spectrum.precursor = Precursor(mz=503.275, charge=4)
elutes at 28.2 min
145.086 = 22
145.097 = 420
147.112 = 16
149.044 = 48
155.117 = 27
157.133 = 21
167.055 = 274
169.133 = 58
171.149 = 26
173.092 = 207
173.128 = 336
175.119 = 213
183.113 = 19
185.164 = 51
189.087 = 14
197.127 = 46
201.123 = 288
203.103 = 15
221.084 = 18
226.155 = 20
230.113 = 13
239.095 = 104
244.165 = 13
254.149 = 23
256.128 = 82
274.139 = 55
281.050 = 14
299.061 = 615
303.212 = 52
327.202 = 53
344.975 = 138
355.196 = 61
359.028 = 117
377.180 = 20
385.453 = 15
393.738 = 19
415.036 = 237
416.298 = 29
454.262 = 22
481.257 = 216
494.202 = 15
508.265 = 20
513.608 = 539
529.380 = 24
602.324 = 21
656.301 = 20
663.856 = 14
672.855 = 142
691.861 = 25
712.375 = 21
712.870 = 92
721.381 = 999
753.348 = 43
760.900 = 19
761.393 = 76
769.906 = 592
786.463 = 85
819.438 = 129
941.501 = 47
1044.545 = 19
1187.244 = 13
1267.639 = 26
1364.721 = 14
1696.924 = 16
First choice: TATVVPPSGREEPC[Carbamidomethyl]LLKR
Match probability: 99%
Modifications: carbamidomethylation on C14
Theoretical neutral mass: 2009.0728 Da
Share of listed intensity explained: 69%
Protein: Filamin-A (FLNA, P21333)
Protein positions: 1984-2001
Protein's organism: Homo sapiens
Neutral mass: 2009.071 Da
Residues whose order the peaks leave open: T1-A2, S8-R10, P13-C14
Fragment assignments:
mz,ion
175.12,y1
303.21,y2
416.30,y3
529.38,y4
786.46,y6
393.74,y6^2
1044.55,y8
672.86,y11^2
721.38,y12^2
481.26,y12^3
769.91,y13^2
513.61,y13^3
819.44,y14^2
173.09,b2
274.14,b3
712.38,y12-18^2
712.87,y12-17^2
760.90,y13-18^2
761.39,y13-17^2
256.13,b3-18
355.20,b4-18
454.26,b5-18
145.10,a2
169.13,VP-28 internal
173.13,TV-28 internal
183.11,TV-18 internal
197.13,VP internal
201.12,TV internal
656.30,PSGREE internal

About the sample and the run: The origin of the sample is Homo sapiens. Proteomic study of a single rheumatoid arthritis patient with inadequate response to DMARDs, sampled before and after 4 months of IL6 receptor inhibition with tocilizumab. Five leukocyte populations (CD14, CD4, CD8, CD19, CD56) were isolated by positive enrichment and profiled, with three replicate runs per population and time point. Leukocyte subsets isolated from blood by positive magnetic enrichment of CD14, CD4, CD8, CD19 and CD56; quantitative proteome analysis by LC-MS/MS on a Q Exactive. Sample conditions: clinical group: rheumatoid arthritis; material: CD14+ monocytes; treatment: tocilizumab; time: 4 months; method: LC-MS/MS Q Exactive. MS2 fragmentation method: HCD.